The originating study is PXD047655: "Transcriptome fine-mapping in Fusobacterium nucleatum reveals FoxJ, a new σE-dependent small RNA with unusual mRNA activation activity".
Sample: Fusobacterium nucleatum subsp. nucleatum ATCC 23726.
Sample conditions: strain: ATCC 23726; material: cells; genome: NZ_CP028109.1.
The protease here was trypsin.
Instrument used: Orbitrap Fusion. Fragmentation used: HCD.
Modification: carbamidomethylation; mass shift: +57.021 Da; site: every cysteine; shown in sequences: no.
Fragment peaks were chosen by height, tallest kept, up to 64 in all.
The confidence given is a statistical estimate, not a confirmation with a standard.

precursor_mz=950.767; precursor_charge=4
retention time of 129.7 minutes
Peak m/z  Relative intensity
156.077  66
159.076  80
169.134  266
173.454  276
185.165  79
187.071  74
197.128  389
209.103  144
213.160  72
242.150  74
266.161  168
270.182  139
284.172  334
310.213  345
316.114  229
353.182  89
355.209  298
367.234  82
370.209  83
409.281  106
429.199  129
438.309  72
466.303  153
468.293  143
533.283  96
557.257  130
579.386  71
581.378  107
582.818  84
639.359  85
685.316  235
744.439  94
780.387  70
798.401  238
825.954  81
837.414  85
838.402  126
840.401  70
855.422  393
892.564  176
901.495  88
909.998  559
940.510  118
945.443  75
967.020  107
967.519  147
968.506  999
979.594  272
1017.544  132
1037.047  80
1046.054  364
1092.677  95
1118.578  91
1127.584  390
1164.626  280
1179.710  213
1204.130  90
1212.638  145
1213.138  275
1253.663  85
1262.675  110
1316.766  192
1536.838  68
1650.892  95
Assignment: N[+0.9840]AELQQLGIPVIVGIYGTNPAGGGYHSISPTILIAHK (98%)
Mods: deamidation on N1 | Elemental formula: C173H275N45O51 | Theoretical neutral mass: 3799.0309 Da | Matched intensity: 89% | Bond coverage: 25 of 36 | Precursor neutral mass: 3799.039 Da | Order taken from the database: N1-A2, P10-V11, I12-V13, G14-I15, P20-A21, G22-Y25, P30-I32, H36-K37
Peaks accounted for:
284.172  y2
355.209  y3
468.293  y4
581.378  y5
892.564  y8
979.594  y9
1092.677  y10
1179.710  y11
1316.766  y12
1650.892  y16
825.954  y16(2+)
909.998  y18(2+)
967.020  y19(2+)
1017.544  y20(2+)
1046.054  y21(2+)
1127.584  y22(2+)
1212.638  y24(2+)
187.071  b2
316.114  b3
429.199  b4
557.257  b5
685.316  b6
798.401  b7
855.422  b8
968.506  b9
1164.626  b11
266.161  y2-H2O
1037.047  y21-H2O(2+)
1118.578  y22-H2O(2+)
1204.130  y24-NH3(2+)
1253.663  y25-NH3(2+)
780.387  b7-H2O
837.414  b8-H2O
838.402  b8-NH3
159.076  a2
940.510  a9
169.134  int. PV-CO
185.165  int. VI-CO
197.128  int. PV
209.103  int. AH
213.160  int. VI
242.150  int. LQ
270.182  int. IVG
310.213  int. IPV
367.234  int. GIPV
370.209  int. LQQ
409.281  int. PVIV
466.303  int. PVIVG
579.386  int. PVIVGI
967.519  y19(2+) isotope
1213.138  y24(2+) isotope